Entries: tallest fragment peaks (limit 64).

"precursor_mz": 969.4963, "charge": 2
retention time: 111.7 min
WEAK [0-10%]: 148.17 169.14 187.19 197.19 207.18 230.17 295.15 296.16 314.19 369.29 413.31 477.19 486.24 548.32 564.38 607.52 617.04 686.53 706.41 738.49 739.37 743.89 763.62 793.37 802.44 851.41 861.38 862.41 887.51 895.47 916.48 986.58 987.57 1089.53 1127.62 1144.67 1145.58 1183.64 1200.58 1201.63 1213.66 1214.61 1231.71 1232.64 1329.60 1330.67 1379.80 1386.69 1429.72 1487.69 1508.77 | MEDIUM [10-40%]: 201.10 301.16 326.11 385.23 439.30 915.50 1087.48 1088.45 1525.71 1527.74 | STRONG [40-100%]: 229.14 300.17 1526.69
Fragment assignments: {"y(1)": 148.17, "a(2)": 201.10, "b(2)": 229.14, "y(2)": 295.15, "b(3)": 300.17, "a(4)": 385.23, "b(4)": 413.31, "y(7)-H2O": 706.41, "b(7)": 738.49, "b(7) isotope": 739.37, "y(14)²⁺": 763.62, "b(8)": 851.41, "y(8)": 861.38, "y(10)": 1087.48, "y(11)": 1200.58, "y(11) isotope": 1201.63, "b(11)": 1214.61, "y(12)": 1329.60, "y(14)": 1525.71}
Proposed peptides:
- VEALPVELPEHIASASFE (99%)
PTMs: none | Molecular formula: C88H136N20O29 | Precursor mass error: -0.1 ppm | Intensity explained: 47% | Bonds covered: 10 of 17 | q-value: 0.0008 | Specificity: one end was not made by the enzyme | Order taken from the database: V1-E2, P5-V6, P9-E10, I12-S16

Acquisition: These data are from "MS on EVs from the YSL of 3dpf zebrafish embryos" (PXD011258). Sample: Danio rerio. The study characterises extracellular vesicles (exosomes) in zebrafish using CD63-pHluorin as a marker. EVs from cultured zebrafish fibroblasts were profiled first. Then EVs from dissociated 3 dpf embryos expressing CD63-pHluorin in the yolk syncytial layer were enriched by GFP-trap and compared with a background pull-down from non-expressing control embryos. The sample: material: extracellular vesicles. Protease for the digest: trypsin. The mass spectrometer used was LTQ Orbitrap, with HCD as the fragmentation method. The fragment scans are low resolution (about ±0.5 m/z).